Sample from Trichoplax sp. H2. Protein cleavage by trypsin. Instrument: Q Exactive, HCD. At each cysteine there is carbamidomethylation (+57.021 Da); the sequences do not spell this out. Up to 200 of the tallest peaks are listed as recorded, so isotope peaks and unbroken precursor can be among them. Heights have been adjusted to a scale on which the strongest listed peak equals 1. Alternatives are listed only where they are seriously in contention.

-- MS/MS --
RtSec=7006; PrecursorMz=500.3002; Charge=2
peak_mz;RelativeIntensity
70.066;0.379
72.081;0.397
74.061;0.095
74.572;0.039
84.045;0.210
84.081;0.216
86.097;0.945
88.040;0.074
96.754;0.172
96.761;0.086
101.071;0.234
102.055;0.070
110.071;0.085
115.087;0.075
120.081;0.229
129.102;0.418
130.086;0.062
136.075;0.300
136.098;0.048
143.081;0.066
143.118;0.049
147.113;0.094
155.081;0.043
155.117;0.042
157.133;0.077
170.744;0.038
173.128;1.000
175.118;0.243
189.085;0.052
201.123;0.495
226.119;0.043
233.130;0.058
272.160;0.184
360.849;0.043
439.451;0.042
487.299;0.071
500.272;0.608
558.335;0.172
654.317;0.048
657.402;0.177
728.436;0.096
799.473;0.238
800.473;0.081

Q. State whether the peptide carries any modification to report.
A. No reportable modification.

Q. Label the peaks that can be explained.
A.
mz,ion
72.081,imm(V)
74.061,a1
84.045,imm(Q-17)
86.097,imm(L/I)
101.071,imm(Q)
115.087,internal AA-28
143.081,internal AA
173.128,a2
175.118,y1
201.123,b2
272.160,b3
487.299,y4
558.335,y5
657.402,y6
728.436,y7
799.473,y8
800.473,y8+i

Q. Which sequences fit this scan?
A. TVAAVAAQLR - 99%

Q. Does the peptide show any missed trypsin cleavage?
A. None.

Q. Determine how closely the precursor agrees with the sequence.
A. theoretical_mz=500.3009; error=-1.4 ppm.

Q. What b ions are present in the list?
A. b2 and b3.